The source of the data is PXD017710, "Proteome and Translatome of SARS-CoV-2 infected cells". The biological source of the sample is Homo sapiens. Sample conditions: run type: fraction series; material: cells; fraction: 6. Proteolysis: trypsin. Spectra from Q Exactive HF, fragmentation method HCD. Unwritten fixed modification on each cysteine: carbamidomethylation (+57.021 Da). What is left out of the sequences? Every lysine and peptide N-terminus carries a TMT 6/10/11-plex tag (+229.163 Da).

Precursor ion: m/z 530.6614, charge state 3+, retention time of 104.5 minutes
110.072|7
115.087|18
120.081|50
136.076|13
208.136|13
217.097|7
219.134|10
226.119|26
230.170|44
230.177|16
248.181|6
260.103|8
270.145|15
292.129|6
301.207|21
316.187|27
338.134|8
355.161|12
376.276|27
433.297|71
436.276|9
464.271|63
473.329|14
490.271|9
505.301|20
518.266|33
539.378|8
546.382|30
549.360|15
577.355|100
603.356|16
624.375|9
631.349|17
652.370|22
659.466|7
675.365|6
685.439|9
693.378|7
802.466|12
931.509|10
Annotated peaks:
| m/z | ion |
|---|---|
| 376.28 | y1 +K |
| 433.30 | y2 +G |
| 546.38 | y3 +L |
| 659.47 | y4 +L |
| 301.21 | b1 +A |
| 464.27 | b2 +Y |
| 577.36 | b3 +L |
| 802.47 | b5 +PQ |
| 931.51 | b6 +E |
| 436.28 | a2 |
| 549.36 | a3 |
| 226.12 | internal PQ |
| 355.16 | internal PQE |
| 136.08 | imm Y |
| 230.17 | intact tag |
Putative IDs:
- AYLPQELLGK (confidence 99%)
Modifications: only the fixed ones
Theoretical neutral mass: 1588.9594 Da
Explained intensity: 56%
Cleavages seen: 8 of 9
Protein: Small ribosomal subunit protein mS29 (DAP3, P51398)
Residues: 322-331
Neutral mass: 1588.962 Da